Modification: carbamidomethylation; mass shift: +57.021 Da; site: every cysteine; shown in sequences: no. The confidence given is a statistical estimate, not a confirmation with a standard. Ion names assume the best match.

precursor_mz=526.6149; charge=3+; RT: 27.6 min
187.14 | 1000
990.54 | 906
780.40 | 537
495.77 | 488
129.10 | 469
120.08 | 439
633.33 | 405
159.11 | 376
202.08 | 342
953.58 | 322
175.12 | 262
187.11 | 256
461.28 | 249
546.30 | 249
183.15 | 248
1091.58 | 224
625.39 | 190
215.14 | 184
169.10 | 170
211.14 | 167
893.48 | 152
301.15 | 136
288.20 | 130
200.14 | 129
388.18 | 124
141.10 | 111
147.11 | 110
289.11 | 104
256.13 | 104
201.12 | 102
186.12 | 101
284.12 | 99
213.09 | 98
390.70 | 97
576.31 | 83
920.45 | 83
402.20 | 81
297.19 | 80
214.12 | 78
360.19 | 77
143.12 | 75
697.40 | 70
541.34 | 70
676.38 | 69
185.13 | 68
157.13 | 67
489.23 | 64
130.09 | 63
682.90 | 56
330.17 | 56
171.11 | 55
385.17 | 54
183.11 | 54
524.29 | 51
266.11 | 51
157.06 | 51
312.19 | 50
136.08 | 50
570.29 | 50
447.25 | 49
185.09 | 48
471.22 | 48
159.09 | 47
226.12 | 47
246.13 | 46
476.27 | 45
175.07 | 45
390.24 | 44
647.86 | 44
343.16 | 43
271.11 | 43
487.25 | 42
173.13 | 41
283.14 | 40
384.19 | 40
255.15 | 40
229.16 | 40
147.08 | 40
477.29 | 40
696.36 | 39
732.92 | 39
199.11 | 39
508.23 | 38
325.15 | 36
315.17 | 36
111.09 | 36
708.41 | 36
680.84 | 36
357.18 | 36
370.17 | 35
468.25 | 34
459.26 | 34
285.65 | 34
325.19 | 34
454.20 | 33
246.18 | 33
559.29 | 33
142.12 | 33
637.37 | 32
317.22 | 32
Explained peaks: y1 (175.12) | y3 (390.24) | y4 (461.28) | y5 (576.31) | y6 (633.33) | y7 (780.40) | y7^2 (390.70) | y8 (893.48) | y8^2 (447.25) | y9 (990.54) | y9^2 (495.77) | y10 (1091.58) | y10^2 (546.30) | y13^2 (696.36) | b2 (187.11) | b4 (388.18) | b5 (487.25) | b2-H2O (169.10) | b3-H2O (256.13) | b4-H2O (370.17) | b6-H2O (570.29) | a2 (159.11) | a4 (360.19) | a5 (459.26) | SS-CO internal (147.08) | SS-H2O internal (157.06) | TP-CO internal (171.11) | VT-CO internal (173.13) | SS internal (175.07) | VT-H2O internal (183.11) | PL-CO internal (183.15) | NV-CO internal (186.12) | TP internal (199.11) | VT internal (201.12) | SN internal (202.08) | PL internal (211.14) | NV internal (214.12) | SSN-H2O internal (271.11) | SNV-H2O internal (283.14) | SSN internal (289.11) | SNV internal (301.15) | TPL internal (312.19) | NVT internal (315.17) | SNVT internal (402.20) | Imm-F (120.08)
Best hit: VSSNVTPLFGDASKR
Conf.: 99%
Chemical formula: C68H112N20O23; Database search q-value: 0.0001; Protein match: Lipoprotein (MXAN_3698, Q1D638); Order not fixed by the main ion series: V1-S2, S3-N4, S13-K14

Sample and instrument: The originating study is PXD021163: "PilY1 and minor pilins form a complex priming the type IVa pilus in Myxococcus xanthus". Sample origin: Myxococcus xanthus DK 1622. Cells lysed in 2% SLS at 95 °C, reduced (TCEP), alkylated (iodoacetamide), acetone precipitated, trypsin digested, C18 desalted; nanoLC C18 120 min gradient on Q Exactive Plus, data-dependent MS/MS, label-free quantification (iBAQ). Sample details: strain: DK1622 derivative. Peptides were generated by digestion with trypsin.